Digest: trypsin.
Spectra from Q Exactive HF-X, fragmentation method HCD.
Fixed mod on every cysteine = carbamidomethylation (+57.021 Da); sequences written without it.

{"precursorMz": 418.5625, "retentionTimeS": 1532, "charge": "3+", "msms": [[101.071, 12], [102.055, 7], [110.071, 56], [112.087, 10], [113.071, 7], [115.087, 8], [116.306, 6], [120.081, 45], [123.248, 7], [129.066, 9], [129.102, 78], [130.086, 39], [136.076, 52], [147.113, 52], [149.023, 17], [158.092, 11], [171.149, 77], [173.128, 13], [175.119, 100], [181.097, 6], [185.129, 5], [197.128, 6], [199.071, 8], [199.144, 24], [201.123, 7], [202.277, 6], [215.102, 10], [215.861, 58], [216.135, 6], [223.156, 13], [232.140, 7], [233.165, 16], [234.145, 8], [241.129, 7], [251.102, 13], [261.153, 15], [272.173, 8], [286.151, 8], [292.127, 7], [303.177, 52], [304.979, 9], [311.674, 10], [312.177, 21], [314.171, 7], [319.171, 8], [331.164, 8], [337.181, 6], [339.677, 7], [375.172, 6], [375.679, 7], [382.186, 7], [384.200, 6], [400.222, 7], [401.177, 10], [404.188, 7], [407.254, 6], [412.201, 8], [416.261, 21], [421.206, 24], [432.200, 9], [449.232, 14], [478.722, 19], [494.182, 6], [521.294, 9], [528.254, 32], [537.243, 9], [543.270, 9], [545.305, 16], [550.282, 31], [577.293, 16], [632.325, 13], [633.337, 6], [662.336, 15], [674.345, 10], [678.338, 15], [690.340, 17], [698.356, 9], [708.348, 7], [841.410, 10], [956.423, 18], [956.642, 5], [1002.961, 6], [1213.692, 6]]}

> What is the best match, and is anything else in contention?
RHLNTSELAGR
Estimated probability: 99%

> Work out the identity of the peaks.
175.119 -> y1 +R, 232.140 -> y2 +G, 303.177 -> y3 +A, 416.261 -> y4 +L, 545.305 -> y5 +E, 632.325 -> y6 +S, 407.254 -> b3 +RHL, 521.294 -> b4 +N, 261.153 -> b4++, 311.674 -> b5++ +T, 158.092 -> y1-NH3, 286.151 -> y3-NH3, 314.171 -> int(ELA), 102.055 -> E immonium, 110.071 -> H immonium, 112.087 -> R-NH3 immonium